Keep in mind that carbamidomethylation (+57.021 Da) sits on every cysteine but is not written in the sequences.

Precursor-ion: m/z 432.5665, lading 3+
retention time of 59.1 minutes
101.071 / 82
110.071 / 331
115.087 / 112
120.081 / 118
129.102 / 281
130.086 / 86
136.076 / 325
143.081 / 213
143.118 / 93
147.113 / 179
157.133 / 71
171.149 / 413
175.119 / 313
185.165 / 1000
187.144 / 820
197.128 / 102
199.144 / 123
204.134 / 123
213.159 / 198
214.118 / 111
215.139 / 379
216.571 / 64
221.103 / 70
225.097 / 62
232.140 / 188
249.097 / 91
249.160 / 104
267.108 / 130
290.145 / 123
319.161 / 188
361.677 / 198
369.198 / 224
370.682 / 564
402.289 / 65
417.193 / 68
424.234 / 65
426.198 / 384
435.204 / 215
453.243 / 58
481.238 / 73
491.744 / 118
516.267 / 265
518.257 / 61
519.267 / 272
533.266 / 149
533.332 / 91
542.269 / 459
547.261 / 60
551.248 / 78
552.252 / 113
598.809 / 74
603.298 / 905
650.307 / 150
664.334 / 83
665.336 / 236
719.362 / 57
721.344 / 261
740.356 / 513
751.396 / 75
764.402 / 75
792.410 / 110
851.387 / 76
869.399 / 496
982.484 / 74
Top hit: VITLEHSFHGR 99%
Modifications: none
Chemical formula: C58H90N18O16
Share of listed intensity explained: 64%
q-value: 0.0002
Residues the ladder does not order: none
Peaks accounted for: 185.17 (a2), 603.30 (y5), 187.14 (internal IT-CO), 370.68 (y6^2+), 740.36 (y6), 869.40 (y7), 542.27 (y9^2+), 426.20 (y7-H2O^2+), 215.14 (internal IT), 110.07 (Imm-H), 175.12 (y1), 516.27 (y4), 369.20 (y3), 435.20 (y7^2+), 213.16 (b2), 361.68 (y6-H2O^2+), 232.14 (y2), 533.27 (y9-H2O^2+), 267.11 (internal EH), 120.08 (Imm-F), 491.74 (y8^2+), 197.13 (internal IT-H2O), 249.10 (internal EH-H2O), 851.39 (y7-H2O), 598.81 (y10^2+), 982.48 (y8), 481.24 (internal TLEH), 225.10 (internal HS)

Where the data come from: The protease used was trypsin.